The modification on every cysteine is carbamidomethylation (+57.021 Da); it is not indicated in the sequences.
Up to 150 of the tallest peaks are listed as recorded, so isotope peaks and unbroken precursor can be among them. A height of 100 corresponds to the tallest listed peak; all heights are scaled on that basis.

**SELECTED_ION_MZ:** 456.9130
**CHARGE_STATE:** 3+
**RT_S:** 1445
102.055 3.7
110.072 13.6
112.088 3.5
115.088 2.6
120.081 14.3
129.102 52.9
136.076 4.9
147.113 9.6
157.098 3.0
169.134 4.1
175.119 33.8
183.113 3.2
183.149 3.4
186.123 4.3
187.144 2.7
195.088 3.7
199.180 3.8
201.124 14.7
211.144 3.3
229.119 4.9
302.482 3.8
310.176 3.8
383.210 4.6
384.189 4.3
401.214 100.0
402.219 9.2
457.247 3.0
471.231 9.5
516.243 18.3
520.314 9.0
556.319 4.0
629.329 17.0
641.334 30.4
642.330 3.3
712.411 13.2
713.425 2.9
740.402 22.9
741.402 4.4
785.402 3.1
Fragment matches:
* 175.12 = y1
* 401.21 = y3
* 516.24 = y4
* 629.33 = y5
* 785.40 = y7
* 471.23 = b4
* 641.33 = b6
* 740.40 = b7
* 383.21 = y3-H2O
* 384.19 = y3-NH3
* 712.41 = a7
* 129.10 = internal-GV-CO
* 157.10 = internal-GV
* 201.12 = internal-LD-CO
* 229.12 = internal-LD
* 102.06 = imm E
* 112.09 = imm R-NH3
* 402.22 = y3 isotope
* 741.40 = b7 isotope
Candidates, best first:
1. ANREIGVLDPER 99%
Chemical formula: C57H97N19O20
Monoisotopic mass: 1367.7157 Da
Share of listed intensity explained: 77%
Backbone bonds with an ion: 7 of 11
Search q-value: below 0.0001
Measured neutral mass: 1367.717 Da
Order taken from the database: A1-E4, P10-E11

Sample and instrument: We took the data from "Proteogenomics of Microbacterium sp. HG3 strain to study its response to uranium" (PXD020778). Taxon: Microbacterium sp. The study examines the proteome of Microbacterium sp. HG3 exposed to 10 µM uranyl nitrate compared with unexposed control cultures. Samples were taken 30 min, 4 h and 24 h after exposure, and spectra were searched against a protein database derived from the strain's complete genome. Sample details: strain: HG3. Proteins were cut into peptides with trypsin. MS instrument: Q Exactive HF.